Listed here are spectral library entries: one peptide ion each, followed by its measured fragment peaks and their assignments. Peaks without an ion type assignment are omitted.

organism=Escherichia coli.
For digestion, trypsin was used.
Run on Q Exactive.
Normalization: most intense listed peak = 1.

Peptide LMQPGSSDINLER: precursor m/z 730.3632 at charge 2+
101.071[1.00] [Imm-Q]
104.053[0.10] [Imm-M]
155.081[0.03] [int PG]
175.119[0.12] [y1]
217.136[0.50] [a2]
245.132[0.25] [b2]
260.107[0.14] [int MQ]
304.161[0.03] [y2]
373.190[0.13] [b3]
531.289[0.09] [y4]
644.371[0.14] [y5]
759.394[0.07] [y6]
846.426[0.04] [y7]
933.458[0.03] [y8]
990.490[0.14] [y9]
1087.536[0.91] [y10]
1198.565[0.04] [y11-NH3]
1215.583[0.04] [y11]
Est. probability: 0.99

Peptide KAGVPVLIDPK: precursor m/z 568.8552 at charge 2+
84.081[1.00] [Imm-K-NH3]
86.097[0.22] [Imm-L/I]
101.108[0.08] [a1]
129.102[0.58] [y1-H2O]
130.086[0.08] [y1-NH3]
147.112[0.16] [y1]
226.155[0.10] [y2-H2O]
240.133[0.02] [b3-NH3]
244.165[0.92] [y2]
268.165[0.08] [b6-NH3++]
310.212[0.05] [int PVL]
328.234[0.10] [a4]
356.229[0.11] [b4]
359.193[0.03] [y3]
538.323[0.18] [int PVLID]
781.482[0.14] [y7]
893.534[0.15] [b9]
937.566[0.05] [y9]
Est. probability: 0.99

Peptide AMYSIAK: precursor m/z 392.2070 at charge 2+
84.081[0.13] [Imm-K-NH3]
86.097[0.55] [Imm-L/I]
104.053[0.32] [Imm-M]
129.102[0.15] [y1-H2O]
130.086[0.10] [y1-NH3]
136.076[0.36] [Imm-Y]
147.112[0.25] [y1]
175.090[1.00] [a2]
200.140[0.04] [y2-H2O]
201.124[0.05] [y2-NH3]
203.085[0.13] [b2]
218.150[0.50] [y2]
223.108[0.04] [int YS-CO]
251.102[0.14] [int YS]
272.161[0.05] [int SIA]
331.234[0.10] [y3]
346.177[0.15] [int YSI-H2O]
364.184[0.05] [int YSI]
418.267[0.18] [y4]
581.328[0.32] [y5]
Est. probability: 0.99

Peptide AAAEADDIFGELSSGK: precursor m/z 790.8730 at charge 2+
115.087[0.42] [a2]
120.081[0.16] [Imm-F]
129.102[0.12] [y1-H2O]
143.081[1.00] [b2]
147.113[0.05] [y1]
173.092[0.18] [int AE-CO]
183.077[0.04] [int AE-H2O]
187.071[0.04] [int AD]
201.087[0.52] [int AE]
204.135[0.15] [y2]
214.118[0.62] [b3]
254.113[0.04] [int AAE-H2O]
272.123[0.24] [int AAE]
291.165[0.17] [y3]
302.098[0.04] [int ADD]
315.166[0.07] [a4]
343.160[0.27] [b4]
378.197[0.26] [y4]
431.142[0.04] [int EADD]
447.220[0.04] [int IFGE]
491.280[0.24] [y5]
620.322[0.06] [y6]
644.260[0.04] [b7]
677.349[0.36] [y7]
824.413[0.44] [y8]
937.502[0.06] [y9]
1167.548[0.23] [y11]
1238.591[0.24] [y12]
1367.630[0.05] [y13]
Est. probability: 0.99